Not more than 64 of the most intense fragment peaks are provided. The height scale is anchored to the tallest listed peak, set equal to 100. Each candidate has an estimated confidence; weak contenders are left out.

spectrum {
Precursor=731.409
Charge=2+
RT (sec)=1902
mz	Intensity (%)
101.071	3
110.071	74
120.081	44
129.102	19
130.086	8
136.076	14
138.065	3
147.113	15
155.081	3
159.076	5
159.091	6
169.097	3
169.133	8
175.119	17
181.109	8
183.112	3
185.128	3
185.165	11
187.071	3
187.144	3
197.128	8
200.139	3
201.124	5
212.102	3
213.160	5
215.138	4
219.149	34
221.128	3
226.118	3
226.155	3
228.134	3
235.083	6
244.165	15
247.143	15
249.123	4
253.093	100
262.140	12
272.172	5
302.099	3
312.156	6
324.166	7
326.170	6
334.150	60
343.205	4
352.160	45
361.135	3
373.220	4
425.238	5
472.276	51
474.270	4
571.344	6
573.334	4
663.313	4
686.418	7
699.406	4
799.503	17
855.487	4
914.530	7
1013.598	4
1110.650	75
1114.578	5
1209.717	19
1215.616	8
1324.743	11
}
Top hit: HDVPVDIIVTPTR (very high)
PTMs: none
Monoisotopic mass: 1460.7987 Da
Cleavages seen: 11 of 12
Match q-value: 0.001
From protein: 5-formyltetrahydrofolate cyclo-ligase (PCOR1329_LOCUS20585, A0ABN9RGQ3)
Order not shown by the fragments: P11-T12
Labelled peaks: immonium H (110.071), internal VP-CO (169.133), y1 (175.119), internal VT-H2O (183.112), internal IV-CO (185.165), internal VP (197.128), internal VT (201.124), internal IV (213.160), b2-H2O (235.083), b2 (253.093), internal DVP (312.156), a3 (324.166), b3-H2O (334.150), b3 (352.160), y3 (373.220), internal PVDI (425.238), y4 (474.270), y5 (573.334), b6 (663.313), y6 (686.418), y7 (799.503), y8 (914.530), y9 (1013.598), y10 (1110.650), y11 (1209.717), y12 (1324.743)

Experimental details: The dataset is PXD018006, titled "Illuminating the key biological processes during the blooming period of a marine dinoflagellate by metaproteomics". The specimen is from Prorocentrum donghaiense. Sample conditions: material: cells (field phytoplankton); setting: coastal sea, dinoflagellate bloom area; extract: tryptic peptides, high-pH reversed-phase fraction. The protease here was trypsin. Spectra were acquired by HCD fragmentation; the instrument was Q Exactive HF.